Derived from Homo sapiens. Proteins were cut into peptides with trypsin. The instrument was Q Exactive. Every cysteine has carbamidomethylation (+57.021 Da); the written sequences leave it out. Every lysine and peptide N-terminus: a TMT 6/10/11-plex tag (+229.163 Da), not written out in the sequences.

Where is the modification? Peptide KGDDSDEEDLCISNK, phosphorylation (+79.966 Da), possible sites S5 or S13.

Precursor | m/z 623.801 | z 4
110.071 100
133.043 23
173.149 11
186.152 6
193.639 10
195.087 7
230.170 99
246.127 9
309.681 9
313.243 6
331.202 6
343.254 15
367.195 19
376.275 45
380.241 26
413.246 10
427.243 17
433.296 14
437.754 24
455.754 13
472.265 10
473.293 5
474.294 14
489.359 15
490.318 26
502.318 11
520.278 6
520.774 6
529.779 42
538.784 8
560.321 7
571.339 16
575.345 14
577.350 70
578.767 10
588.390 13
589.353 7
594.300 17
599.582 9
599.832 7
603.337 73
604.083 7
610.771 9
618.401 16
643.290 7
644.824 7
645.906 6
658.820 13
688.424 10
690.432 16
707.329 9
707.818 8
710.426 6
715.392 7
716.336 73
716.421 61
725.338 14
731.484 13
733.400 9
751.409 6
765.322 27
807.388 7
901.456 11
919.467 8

There is a fit between y3 at 577.350, y4 at 690.432 and b9(2+) at 765.322 and S5, and none between y3 at 577.350, y4 at 690.432 and b9(2+) at 765.322 and S13. The modification is assigned to S5: KGDDS[Phospho]DEEDLCISNK.

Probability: 99%
What each peak is:
- imm. C(cam), 133.043
- whole tag, 230.170
- y1, 376.275
- b3(2+), 380.241
- b4(2+), 437.754
- b5-H3PO4(2+), 472.265
- y2-NH3, 473.293
- y2, 490.318
- b6-H3PO4(2+), 529.779
- y3-NH3, 560.321
- y3, 577.350
- b6(2+), 578.767
- b7-H3PO4(2+), 594.300
- b7(2+), 643.290
- b8-H3PO4(2+), 658.820
- y4, 690.432
- b9-H3PO4(2+), 716.336
- a3, 731.484
- b9(2+), 765.322